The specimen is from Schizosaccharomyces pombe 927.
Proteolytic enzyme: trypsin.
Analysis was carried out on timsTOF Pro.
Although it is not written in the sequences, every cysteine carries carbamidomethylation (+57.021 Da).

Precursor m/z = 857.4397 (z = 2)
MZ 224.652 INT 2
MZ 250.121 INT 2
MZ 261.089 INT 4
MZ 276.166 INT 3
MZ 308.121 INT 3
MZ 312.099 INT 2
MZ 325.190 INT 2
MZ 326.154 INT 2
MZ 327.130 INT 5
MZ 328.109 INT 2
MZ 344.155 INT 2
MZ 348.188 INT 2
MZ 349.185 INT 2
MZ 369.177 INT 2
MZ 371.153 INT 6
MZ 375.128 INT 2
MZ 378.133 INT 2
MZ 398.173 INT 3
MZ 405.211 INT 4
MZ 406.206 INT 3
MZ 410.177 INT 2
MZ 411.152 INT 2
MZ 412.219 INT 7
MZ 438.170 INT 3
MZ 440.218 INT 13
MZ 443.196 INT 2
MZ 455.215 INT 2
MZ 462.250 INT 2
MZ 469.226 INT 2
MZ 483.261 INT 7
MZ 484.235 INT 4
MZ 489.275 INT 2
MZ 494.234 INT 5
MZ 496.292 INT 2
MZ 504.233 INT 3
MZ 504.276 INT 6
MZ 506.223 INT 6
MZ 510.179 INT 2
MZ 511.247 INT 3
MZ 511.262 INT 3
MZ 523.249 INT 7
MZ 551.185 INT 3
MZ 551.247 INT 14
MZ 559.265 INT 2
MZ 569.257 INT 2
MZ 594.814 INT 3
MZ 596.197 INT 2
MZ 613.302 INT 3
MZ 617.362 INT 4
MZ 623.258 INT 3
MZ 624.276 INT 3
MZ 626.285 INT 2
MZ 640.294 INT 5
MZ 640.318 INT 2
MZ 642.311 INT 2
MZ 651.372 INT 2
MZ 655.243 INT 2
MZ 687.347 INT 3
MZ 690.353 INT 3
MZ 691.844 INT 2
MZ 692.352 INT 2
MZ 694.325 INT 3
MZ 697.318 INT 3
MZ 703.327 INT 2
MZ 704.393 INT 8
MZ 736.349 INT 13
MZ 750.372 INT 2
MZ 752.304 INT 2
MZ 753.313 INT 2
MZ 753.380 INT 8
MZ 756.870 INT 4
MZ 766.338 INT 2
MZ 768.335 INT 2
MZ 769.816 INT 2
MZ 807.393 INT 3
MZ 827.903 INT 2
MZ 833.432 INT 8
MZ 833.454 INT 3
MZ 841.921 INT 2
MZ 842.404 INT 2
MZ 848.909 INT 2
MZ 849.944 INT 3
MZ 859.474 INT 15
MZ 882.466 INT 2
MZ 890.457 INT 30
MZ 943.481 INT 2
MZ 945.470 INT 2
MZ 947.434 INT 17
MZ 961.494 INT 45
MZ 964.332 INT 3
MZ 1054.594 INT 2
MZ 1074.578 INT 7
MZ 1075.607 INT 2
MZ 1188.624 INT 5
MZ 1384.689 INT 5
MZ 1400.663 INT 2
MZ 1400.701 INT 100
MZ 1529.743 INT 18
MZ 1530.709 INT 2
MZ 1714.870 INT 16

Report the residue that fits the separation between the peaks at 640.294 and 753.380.
The step is 113.086; leucine or isoleucine (L/I) has residue mass 113.084 and matches it.

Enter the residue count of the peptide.
It has 16 residues.

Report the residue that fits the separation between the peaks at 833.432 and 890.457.
Observed 57.025, residue mass 57.021, matched to glycine (G).

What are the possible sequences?
AIEPDNIAGESIVETR
Assignment confidence: confident, 99%

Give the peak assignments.
y2	276.166
y3	405.211
y4	504.276
y5	617.362
y6	704.393
y7	833.432
y8	890.457
y9	961.494
y10	1074.578
y11	1188.624
y11++	594.814
y13	1400.701
y14	1529.743
b6	640.294
b7	753.380
y9-H2O	943.481
y13-H2O++	691.844
b7-NH3	736.349
b8-NH3	807.393
internal-PDN	327.130
internal-IEPD	455.215

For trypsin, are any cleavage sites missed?
No, none.

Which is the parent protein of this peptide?
Protein YIP4 (SPAC644.13c, Q9P6P8), residues 35 to 50.

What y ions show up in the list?
y2, y3, y4, y5, y6, y7, y8, y9, y10, y11, y13 and y14.

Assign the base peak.
The signal at m/z 1400.701 is annotated y13: the last 13 residues (PDNIAGESIVETR), charge 1+.